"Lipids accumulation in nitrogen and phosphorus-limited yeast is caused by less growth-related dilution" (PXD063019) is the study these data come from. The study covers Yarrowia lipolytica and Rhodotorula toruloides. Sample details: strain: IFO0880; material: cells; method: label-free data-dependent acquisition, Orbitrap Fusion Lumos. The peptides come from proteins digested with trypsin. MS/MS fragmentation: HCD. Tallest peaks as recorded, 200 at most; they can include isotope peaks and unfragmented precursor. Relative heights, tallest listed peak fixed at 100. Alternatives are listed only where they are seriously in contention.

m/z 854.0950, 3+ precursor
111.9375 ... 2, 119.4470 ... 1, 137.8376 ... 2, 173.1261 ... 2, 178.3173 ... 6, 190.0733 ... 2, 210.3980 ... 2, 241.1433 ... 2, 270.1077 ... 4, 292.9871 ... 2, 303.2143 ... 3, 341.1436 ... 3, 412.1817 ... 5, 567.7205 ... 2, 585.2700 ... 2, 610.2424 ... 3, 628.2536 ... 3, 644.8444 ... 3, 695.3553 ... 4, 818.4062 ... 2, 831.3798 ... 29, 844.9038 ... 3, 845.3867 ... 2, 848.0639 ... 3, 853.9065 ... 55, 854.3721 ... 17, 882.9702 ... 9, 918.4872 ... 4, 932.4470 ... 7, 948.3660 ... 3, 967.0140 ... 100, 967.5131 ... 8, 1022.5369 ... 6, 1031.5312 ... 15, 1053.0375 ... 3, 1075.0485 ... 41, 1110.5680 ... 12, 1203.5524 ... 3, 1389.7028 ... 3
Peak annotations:
| m/z | ion |
|---|---|
| 270.1077 | b3+ |
| 341.1436 | b4+ |
| 412.1817 | b5+ |
| 610.2424 | b7-H2O+ |
| 628.2536 | b7+ |
| 882.9702 | y17++ |
| 918.4872 | y18++ |
| 967.0140 | y19++ |
| 967.5131 | y19++ M+1 |
| 1022.5369 | y20-H2O++ |
| 1031.5312 | y20++ |
| 1075.0485 | y21++ |
| 1110.5680 | y22++ |
Candidate: DGPAASEPAPTPALTSQAAAPQAERR (very likely)
Modified residues: none; Formula: C107H174N34O39; Error: -1.8 ppm; Explained intensity: 56%; Cleavages seen: 7 of 25; Residues the ladder does not order: D1-P3, P10-R26